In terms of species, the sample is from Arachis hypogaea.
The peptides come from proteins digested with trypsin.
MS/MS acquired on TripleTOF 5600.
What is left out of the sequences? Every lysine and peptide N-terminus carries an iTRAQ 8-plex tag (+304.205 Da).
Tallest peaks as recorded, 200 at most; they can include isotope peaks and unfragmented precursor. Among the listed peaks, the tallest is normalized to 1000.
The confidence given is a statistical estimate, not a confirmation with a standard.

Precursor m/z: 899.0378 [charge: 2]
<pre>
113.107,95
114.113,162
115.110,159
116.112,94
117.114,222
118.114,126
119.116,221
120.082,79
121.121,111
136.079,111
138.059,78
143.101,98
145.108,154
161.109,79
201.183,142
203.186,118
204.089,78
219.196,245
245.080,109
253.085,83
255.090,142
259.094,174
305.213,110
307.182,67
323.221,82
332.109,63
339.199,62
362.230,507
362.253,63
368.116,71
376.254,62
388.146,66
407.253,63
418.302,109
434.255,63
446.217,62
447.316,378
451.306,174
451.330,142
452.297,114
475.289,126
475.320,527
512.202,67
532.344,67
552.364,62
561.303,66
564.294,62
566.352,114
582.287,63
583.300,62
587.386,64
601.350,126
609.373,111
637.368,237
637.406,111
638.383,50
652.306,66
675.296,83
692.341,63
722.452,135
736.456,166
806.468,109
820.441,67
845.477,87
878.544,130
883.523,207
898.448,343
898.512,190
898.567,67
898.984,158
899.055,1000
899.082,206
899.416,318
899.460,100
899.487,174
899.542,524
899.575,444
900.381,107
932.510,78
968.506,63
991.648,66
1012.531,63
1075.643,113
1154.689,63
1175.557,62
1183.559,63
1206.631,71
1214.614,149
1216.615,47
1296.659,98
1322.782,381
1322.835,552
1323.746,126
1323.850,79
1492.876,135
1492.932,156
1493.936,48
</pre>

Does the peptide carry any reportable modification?
No, none to report.

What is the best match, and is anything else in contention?
GIPAYLGVLGTK [very high]

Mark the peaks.
113.107 (reporter ion), 114.113 (reporter ion), 115.110 (reporter ion), 116.112 (reporter ion), 117.114 (reporter ion), 118.114 (reporter ion), 119.116 (reporter ion), 121.121 (reporter ion), 305.213 (intact tag), 362.230 (b(1)), 447.316 (a(2)), 475.320 (b(2)), 552.364 (y(2)), 609.373 (y(3)), 806.468 (b(5)), 878.544 (y(6)), 899.055 (precursor++), 991.648 (y(7)), 1075.643 (b(8)), 1154.689 (y(8)), 1322.782 (y(10))

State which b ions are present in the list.
b1, b2, b5 and b8.

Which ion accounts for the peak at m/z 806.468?
The ion b(5) accounts for m/z 806.468: the first 5 residues (GIPAY), charge 1+.

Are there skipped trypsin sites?
No, none.

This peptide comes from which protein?
Methyltransferase (Ahy_B02g058662, A0A445AF18), residues 334 to 345 (not unique: other genes encoding it, 4).